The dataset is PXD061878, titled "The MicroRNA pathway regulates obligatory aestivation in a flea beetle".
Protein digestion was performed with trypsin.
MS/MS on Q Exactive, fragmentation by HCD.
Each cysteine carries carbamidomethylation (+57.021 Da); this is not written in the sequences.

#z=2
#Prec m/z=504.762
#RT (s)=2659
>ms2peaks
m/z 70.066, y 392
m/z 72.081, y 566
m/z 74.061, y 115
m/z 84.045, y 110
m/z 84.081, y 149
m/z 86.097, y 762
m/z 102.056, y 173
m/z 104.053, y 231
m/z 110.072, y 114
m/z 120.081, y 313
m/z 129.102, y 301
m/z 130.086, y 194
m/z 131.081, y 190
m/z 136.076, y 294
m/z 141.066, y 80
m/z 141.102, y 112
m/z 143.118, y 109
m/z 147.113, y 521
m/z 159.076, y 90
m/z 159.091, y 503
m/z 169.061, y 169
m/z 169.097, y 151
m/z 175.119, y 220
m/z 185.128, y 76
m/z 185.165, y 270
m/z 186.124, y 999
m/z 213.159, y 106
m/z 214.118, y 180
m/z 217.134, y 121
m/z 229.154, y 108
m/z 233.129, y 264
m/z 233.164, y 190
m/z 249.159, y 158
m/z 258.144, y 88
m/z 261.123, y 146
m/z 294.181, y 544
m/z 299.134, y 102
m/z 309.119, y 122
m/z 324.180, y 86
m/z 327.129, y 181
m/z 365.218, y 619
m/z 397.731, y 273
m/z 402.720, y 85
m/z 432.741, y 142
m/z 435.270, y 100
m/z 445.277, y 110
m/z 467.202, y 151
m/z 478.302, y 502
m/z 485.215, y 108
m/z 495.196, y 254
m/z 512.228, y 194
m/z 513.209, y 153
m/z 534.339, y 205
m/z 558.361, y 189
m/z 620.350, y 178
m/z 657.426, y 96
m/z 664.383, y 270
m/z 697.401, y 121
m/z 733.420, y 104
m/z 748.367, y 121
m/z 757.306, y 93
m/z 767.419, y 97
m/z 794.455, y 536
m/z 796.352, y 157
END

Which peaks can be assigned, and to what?
147.113,y1 +K
294.181,y2 +F
365.218,y3 +A
478.302,y4 +L
664.383,y5 +W
129.102,y1-H2O
130.086,y1-NH3
324.180,y5-NH3²⁺
402.720,y7-H2O²⁺
169.061,b2-H2O
327.129,b4-H2O
513.209,b5-H2O
102.056,a1
159.076,a2
74.061,Imm-T
84.045,Imm-E-H2O
84.081,Imm-K-NH3
86.097,Imm-L/I
120.081,Imm-F
159.091,Imm-W

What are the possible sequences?
EGGTWLAFK, 99%
Further peaks fit a co-eluting peptide: HTLCMNVVLGIQK, 3+, precursor 504.94. Ions: y4 445.277, b4 512.228, y5 558.361, y6 657.426